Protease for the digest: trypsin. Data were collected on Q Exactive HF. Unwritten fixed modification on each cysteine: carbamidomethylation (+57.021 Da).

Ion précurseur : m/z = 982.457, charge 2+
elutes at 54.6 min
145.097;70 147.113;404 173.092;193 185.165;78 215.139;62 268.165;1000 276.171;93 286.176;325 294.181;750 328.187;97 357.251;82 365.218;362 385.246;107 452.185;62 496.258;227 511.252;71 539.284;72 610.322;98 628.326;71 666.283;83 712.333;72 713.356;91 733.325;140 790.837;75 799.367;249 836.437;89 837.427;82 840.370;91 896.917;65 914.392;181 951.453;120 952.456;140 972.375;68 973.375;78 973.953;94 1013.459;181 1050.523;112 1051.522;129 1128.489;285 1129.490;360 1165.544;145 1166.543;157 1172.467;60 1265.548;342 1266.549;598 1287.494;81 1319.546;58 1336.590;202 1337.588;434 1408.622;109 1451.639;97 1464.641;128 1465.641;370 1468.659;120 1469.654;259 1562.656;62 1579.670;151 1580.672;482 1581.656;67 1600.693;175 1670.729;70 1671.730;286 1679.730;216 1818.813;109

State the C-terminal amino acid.
Residue: lysine (K).

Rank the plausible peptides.
ATIVDGAAHDVDSSEMAFK 99%

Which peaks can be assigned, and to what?
268.17 (b_3-H2O), 294.18 (y_2), 147.11 (y_1), 365.22 (y_3), 1129.49 (y_10 M+1), 1265.55 (y_11), 286.18 (b_3), 1128.49 (y_10), 799.37 (y_7), 496.26 (y_4), 1336.59 (y_12), 173.09 (b_2), 1013.46 (y_9), 914.39 (y_8), 1166.54 (b_12 M+1), 1579.67 (y_15), 1165.54 (b_12), 952.46 (b_10 M+1), 1051.52 (b_11 M+1), 1464.64 (y_14), 1468.66 (b_15), 951.45 (b_10), 1050.52 (b_11), 385.25 (b_4), 610.32 (b_7-H2O), 328.19 (int. IVD), 973.95 (prec-NH3++), 276.17 (y_2-H2O), 357.25 (a_4), 712.33 (y_6), 539.28 (b_6-H2O), 628.33 (b_7), 1670.73 (b_17), 145.10 (a_2), 1562.66 (y_15-NH3), 215.14 (int. TI), 1319.55 (y_12-NH3)

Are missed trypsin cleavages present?
It has none.

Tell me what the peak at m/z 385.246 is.
It is b_4 at m/z 385.246: the first 4 residues (ATIV), charge 1+.

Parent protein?
Elongation factor G (fusA, A0A4Y4B0X9, Microbacterium maritypicum), residues 575 to 593.

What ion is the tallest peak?
You are looking at b_3-H2O at m/z 268.165, which corresponds to the first 3 residues (ATI), charge 1+ after loss of water.